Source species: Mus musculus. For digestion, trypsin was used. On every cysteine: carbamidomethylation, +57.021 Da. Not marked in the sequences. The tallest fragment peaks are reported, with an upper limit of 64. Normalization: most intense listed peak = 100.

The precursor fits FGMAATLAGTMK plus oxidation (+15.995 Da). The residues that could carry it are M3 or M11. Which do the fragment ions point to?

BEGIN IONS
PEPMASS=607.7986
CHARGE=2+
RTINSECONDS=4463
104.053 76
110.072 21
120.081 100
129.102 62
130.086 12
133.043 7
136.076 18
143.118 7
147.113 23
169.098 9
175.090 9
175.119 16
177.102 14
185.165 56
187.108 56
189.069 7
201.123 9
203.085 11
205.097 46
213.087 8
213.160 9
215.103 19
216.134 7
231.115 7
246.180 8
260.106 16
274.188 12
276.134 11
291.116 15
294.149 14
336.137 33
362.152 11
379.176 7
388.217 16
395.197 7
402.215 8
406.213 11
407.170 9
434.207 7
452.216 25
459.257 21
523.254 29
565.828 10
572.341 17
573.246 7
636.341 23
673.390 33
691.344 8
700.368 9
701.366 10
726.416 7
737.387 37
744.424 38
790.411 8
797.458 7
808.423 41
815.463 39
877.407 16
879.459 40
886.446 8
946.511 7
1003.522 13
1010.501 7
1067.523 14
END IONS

y7+ at 737.387, y8+ at 808.423 and y9+ at 879.459 can be explained by M11 but not by M3. FGMAATLAGTM[Oxidation]K, with M11 as the site.

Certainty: confident
Assigned peaks: y1+ at 147.113 | y2+ at 294.149 | y3+ at 395.197 | y4+ at 452.216 | y5+ at 523.254 | y6+ at 636.341 | y7+ at 737.387 | y8+ at 808.423 | y9+ at 879.459 | y10+ at 1010.501 | y11+ at 1067.523 | b2+ at 205.097 | b3+ at 336.137 | b4+ at 407.170 | y1-H2O+ at 129.102 | y1-NH3+ at 130.086 | y4-CH4SO+ at 388.217 | y4-H2O+ at 434.207 | y5-CH4SO+ at 459.257 | y6-CH4SO+ at 572.341 | y7-CH4SO+ at 673.390 | y8-CH4SO+ at 744.424 | y8-H2O+ at 790.411 | y9-CH4SO+ at 815.463 | y11-CH4SO+ at 1003.522 | a2+ at 177.102 | int MA-CO at 175.090 | int GM at 189.069 | int MA at 203.085 | int GMA at 260.106 | Imm-M at 104.053 | Imm-F at 120.081